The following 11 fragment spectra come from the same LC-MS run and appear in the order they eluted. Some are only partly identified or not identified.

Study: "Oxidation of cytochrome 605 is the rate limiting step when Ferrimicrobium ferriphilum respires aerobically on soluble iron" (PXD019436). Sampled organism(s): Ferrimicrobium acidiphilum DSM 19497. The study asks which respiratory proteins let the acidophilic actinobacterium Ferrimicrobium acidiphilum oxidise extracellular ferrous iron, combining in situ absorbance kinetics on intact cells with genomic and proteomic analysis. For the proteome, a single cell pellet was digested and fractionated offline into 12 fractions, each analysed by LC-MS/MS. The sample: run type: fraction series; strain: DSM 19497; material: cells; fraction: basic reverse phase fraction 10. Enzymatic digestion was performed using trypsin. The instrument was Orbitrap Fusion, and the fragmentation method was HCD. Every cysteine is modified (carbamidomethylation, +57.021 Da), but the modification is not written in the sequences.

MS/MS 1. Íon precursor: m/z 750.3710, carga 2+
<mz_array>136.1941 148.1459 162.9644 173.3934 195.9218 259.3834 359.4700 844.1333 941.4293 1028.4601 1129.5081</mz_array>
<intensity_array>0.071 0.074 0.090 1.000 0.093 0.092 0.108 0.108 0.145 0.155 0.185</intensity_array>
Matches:
1) VTVATSTETYSGQR (0.60)
Fragment ions:
941.4293 → y8
1028.4601 → y9
1129.5081 → y10

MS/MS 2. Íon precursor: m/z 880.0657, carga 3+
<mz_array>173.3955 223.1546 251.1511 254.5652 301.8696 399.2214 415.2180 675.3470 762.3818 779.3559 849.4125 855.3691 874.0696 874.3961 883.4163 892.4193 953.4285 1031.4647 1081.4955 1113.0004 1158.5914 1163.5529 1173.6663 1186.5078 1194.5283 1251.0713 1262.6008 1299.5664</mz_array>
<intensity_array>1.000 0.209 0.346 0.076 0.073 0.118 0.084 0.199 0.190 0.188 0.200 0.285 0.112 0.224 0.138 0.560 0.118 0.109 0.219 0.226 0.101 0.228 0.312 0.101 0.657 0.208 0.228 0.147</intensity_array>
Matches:
1) HLYYYDPTTGKW[Dioxidation]QYDGTGDLGR (0.40)
Fragment ions:
223.1546 → a2
251.1511 → b2
675.3470 → y7
779.3559 → b12^2
855.3691 → b6
874.0696 → precursor-H2O^3
874.3961 → precursor-NH3^3
883.4163 → y16-H2O^2
892.4193 → y16^2
953.4285 → y9
1031.4647 → y18^2
1081.4955 → y10
1113.0004 → y19^2
1194.5283 → y20^2
1251.0713 → y21^2
1299.5664 → y11

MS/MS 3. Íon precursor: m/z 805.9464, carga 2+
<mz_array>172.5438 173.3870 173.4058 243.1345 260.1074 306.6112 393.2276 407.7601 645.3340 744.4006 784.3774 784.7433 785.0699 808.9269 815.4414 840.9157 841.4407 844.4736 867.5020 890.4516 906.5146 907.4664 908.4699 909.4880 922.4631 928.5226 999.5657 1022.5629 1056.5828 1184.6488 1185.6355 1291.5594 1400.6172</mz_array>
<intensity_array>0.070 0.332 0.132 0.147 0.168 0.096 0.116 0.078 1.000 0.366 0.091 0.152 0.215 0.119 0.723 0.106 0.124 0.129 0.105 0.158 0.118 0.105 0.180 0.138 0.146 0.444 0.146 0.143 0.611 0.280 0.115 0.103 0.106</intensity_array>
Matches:
1) LALEQGAIAVPASQSR (0.90)
Fragment ions:
243.1345 → internal-LE
645.3340 → y6
744.4006 → y7
815.4414 → y8
867.5020 → b9
928.5226 → y9
999.5657 → y10
1056.5828 → y11
1184.6488 → y12

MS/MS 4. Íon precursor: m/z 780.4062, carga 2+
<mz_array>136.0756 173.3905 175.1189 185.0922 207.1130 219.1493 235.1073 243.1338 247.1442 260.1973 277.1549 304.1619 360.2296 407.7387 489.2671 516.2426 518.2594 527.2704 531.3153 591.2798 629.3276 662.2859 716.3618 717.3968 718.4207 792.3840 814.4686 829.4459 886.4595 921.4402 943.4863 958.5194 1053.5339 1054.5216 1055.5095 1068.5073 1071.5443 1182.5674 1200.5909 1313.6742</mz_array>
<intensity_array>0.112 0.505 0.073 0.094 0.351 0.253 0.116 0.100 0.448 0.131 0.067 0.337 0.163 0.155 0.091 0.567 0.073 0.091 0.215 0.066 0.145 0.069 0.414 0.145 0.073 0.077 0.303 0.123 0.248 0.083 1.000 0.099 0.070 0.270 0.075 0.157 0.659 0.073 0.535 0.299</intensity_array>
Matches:
1) VFLEQGGLSLPDER (0.99)
Fragment ions:
175.1189 → y1
219.1493 → a2
243.1338 → internal-LE
247.1442 → b2
304.1619 → y2
360.2296 → b3
489.2671 → b4
516.2426 → y4
518.2594 → internal-FLEQ
527.2704 → y10-H2O^2
629.3276 → y5
716.3618 → y6
829.4459 → y7
886.4595 → y8
943.4863 → y9
1053.5339 → y10-H2O
1054.5216 → y10-NH3
1071.5443 → y10
1182.5674 → y11-H2O
1200.5909 → y11
1313.6742 → y12

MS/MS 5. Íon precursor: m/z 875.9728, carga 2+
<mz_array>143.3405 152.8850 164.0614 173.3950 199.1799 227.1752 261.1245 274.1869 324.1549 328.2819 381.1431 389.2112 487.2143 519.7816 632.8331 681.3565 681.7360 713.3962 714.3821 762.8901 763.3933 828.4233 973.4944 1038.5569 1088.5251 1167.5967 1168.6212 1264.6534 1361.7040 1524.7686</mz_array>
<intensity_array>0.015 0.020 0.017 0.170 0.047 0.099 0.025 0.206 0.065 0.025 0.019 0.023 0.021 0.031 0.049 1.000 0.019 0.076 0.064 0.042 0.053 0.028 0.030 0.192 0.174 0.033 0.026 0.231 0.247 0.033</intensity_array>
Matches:
1) ILYPPEPLNPIN[Deamidated]DVR (0.95)
Fragment ions:
199.1799 → a2
227.1752 → b2
261.1245 → internal-YP
274.1869 → y2
324.1549 → internal-PPE
389.2112 → y3
487.2143 → y4-NH3
519.7816 → y9^2
632.8331 → y11^2
681.3565 → y12^2
714.3821 → y6
762.8901 → y13^2
763.3933 → y13^2 isotope
828.4233 → y7
1038.5569 → y9
1167.5967 → y10
1264.6534 → y11
1361.7040 → y12
1524.7686 → y13

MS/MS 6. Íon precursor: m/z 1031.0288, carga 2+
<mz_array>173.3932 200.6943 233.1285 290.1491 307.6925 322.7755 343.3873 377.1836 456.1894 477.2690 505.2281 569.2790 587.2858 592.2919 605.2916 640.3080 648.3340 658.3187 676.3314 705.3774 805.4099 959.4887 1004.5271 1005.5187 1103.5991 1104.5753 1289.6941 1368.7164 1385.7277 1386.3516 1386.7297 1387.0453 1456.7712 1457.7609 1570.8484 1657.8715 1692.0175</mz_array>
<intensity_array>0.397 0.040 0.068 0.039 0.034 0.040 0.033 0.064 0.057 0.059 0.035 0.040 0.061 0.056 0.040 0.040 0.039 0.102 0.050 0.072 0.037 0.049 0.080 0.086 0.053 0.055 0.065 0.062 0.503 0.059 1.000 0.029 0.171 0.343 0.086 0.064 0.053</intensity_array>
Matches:
1) SGPYSLAPNAVAEVIDTQTK (0.90)
Fragment ions:
477.2690 → y4
587.2858 → b6-H2O
592.2919 → y5
605.2916 → b6
648.3340 → a7
658.3187 → b7-H2O
676.3314 → b7
705.3774 → y6
1004.5271 → y9
1103.5991 → y10
1368.7164 → y13-NH3
1385.7277 → y13
1456.7712 → y14

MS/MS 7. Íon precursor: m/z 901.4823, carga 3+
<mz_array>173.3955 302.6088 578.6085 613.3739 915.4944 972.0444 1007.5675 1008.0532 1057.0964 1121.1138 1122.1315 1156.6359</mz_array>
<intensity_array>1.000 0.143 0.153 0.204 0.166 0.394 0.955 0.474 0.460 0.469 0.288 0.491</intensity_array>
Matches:
1) GVSM[Oxidation]AQVALSW[Dioxidation]LADRPAVSSVILGAR (0.35)
Fragment ions:
613.3739 → y12^2
915.4944 → y17^2
972.0444 → y18^2
1007.5675 → y19^2
1057.0964 → y20^2
1121.1138 → y21^2
1156.6359 → y22^2

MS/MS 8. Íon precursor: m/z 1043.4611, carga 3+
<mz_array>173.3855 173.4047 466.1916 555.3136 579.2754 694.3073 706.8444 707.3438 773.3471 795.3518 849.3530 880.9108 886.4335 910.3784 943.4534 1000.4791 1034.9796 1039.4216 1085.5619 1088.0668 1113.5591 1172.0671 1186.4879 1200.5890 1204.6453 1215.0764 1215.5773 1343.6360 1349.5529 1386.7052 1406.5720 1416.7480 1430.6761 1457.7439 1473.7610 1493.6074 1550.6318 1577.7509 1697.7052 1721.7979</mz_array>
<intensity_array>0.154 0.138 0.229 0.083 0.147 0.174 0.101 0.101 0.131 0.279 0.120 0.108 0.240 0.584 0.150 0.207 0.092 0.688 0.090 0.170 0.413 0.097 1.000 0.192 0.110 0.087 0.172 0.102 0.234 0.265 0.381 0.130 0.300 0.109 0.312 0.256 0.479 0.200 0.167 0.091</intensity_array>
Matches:
1) TELYHELGGLSTEFGSGYFEDTDLCMR via the M+1 peak (0.99)
Fragment ions:
466.1916 → y3
579.2754 → y4
694.3073 → y5
706.8444 → b13-H2O^2
707.3438 → b13-H2O^2 isotope
773.3471 → b6
795.3518 → y6
849.3530 → y14^2
880.9108 → b17-H2O^2
886.4335 → b7
910.3784 → y7
943.4534 → b8
1000.4791 → b9
1039.4216 → y8
1085.5619 → a10
1113.5591 → b10
1186.4879 → y9
1200.5890 → b11
1349.5529 → y10
1406.5720 → y11
1430.6761 → b13
1493.6074 → y12
1550.6318 → y13
1577.7509 → b14
1697.7052 → y14
1721.7979 → b16

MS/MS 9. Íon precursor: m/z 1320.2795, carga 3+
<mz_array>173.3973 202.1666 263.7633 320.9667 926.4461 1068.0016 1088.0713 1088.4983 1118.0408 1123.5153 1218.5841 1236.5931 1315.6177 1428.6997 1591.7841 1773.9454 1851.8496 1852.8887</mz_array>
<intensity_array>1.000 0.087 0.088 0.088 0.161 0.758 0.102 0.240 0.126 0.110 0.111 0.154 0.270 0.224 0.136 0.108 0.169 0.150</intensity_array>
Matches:
1) AIM[Oxidation]DAASGGYGLIDGTDTVPADPYYLNLAN[Deamidated]EYSYNVK (0.30)
2) AIM[Oxidation]DAASGGYGLIDGTDTVPADPYYLNLANEYSYN[Deamidated]VK (0.25)
Fragment ions (best match):
926.4461 → y15^2
1068.0016 → y18^2
1088.4983 → y9
1123.5153 → b12
1218.5841 → b13-H2O
1236.5931 → b13
1315.6177 → y11
1428.6997 → y12

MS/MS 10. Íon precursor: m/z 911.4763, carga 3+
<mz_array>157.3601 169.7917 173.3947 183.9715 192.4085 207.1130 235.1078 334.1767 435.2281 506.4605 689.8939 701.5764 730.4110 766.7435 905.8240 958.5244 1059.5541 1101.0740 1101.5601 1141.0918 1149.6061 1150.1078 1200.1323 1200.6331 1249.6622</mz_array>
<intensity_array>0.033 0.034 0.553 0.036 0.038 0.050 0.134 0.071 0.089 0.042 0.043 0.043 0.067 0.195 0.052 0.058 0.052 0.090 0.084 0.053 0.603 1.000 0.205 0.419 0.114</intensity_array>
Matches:
1) YAVTPPSFRPDVTTEIEVIEEIAR (0.90)
Fragment ions:
207.1130 → a2
235.1078 → b2
334.1767 → b3
435.2281 → b4
730.4110 → y6
958.5244 → y8
1101.0740 → y19^2
1141.0918 → y20-NH3^2
1149.6061 → y20^2
1150.1078 → y20^2 isotope
1200.1323 → y21^2
1200.6331 → y21^2 isotope
1249.6622 → y22^2

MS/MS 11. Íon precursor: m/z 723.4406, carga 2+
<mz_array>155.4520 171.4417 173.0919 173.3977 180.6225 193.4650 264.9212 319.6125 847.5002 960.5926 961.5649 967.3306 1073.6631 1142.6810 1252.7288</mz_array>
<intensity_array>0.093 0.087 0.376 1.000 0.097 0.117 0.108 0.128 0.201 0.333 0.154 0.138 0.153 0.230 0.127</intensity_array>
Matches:
1) VAELLHALILSLPG (0.90)
Fragment ions:
173.0919 → y2
847.5002 → b8
960.5926 → b9
1073.6631 → b10
1142.6810 → b11-H2O